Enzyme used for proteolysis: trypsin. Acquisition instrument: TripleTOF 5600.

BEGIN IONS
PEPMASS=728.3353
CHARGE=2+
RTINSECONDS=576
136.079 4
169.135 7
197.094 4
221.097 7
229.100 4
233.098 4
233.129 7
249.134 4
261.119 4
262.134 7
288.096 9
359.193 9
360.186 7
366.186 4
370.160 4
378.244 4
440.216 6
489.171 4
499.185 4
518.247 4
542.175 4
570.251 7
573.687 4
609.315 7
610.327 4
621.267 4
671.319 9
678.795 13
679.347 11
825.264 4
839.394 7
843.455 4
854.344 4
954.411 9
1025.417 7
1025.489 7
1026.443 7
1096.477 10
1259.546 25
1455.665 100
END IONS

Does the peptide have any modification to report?
Modifications to report: none.

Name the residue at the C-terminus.
Lysine [K].

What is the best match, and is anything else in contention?
VPYAADDDTFVDK - 99%

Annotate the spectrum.
609.32,y5
839.39,y7
954.41,y8
1096.48,y10
1259.55,y11
678.80,y12^2
360.19,b3
621.27,y11-H2O^2
169.14,a2
1455.67,parent

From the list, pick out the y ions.
y5, y7, y8, y10, y11 and y12.

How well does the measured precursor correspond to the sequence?
The theoretical m/z is 728.3355, which gives an error of -0.3 ppm.

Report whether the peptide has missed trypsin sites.
No, none.

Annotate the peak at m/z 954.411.
That's y8 at m/z 954.411, in other words the last 8 residues (DDDTFVDK), charge 1+.